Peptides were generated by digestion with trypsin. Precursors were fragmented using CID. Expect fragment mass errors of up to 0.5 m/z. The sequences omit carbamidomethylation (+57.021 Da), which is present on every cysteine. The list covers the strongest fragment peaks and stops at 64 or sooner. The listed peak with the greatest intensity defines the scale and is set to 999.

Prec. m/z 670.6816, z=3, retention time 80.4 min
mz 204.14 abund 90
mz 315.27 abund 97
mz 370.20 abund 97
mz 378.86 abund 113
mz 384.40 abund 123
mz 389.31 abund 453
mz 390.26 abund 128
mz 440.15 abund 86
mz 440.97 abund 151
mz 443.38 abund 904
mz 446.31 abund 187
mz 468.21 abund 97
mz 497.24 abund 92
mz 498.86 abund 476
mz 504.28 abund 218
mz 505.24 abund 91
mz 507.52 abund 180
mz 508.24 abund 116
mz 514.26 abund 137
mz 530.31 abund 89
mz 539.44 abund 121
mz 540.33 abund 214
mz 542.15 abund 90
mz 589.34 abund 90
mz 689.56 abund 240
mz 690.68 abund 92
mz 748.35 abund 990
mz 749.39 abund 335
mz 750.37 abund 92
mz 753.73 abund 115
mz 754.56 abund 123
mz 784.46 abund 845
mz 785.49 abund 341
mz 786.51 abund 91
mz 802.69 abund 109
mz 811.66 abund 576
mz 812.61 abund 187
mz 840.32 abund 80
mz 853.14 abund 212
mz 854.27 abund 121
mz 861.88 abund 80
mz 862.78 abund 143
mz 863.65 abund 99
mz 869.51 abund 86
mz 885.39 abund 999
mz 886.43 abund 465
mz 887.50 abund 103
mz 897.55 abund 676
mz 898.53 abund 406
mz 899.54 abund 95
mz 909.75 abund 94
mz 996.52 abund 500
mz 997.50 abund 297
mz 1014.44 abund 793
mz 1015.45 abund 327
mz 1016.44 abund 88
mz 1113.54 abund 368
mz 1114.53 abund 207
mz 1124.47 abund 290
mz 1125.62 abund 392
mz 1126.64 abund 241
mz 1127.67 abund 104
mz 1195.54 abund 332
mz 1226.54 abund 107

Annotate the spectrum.
* 389.31 = y3
* 504.28 = y4
* 748.35 = y6
* 885.39 = y7
* 443.38 = y7^2+
* 1014.44 = y8
* 1113.54 = y9
* 1226.54 = y10
* 784.46 = b7
* 897.55 = b8
* 996.52 = b9
* 498.86 = b9^2+
* 1125.62 = b10
* 689.56 = b12^2+
* 811.66 = b14^2+
* 861.88 = b15^2+
* 440.15 = b4-NH3
* 540.33 = b5-H2O
* 853.14 = b15-H2O^2+
* 315.27 = a3
* 530.31 = a5
* 390.26 = y3 13C
* 505.24 = y4 13C
* 749.39 = y6 13C
* 785.49 = b7 13C
* 886.43 = y7 13C
* 898.53 = b8 13C
* 997.50 = b9 13C
* 1015.45 = y8 13C
* 1114.53 = y9 13C
* 1126.64 = b10 13C

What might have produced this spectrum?
ERGNTILLVEHDEDTIR
Conf.: confident
Close rivals: nothing close

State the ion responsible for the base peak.
The peak at m/z 885.39 is y7: the last 7 residues (HDEDTIR), charge 1+.

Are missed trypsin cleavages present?
The number of missed sites is 1: after R2.

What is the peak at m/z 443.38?
The ion y7^2+ accounts for m/z 443.38: the last 7 residues (HDEDTIR), charge 2+.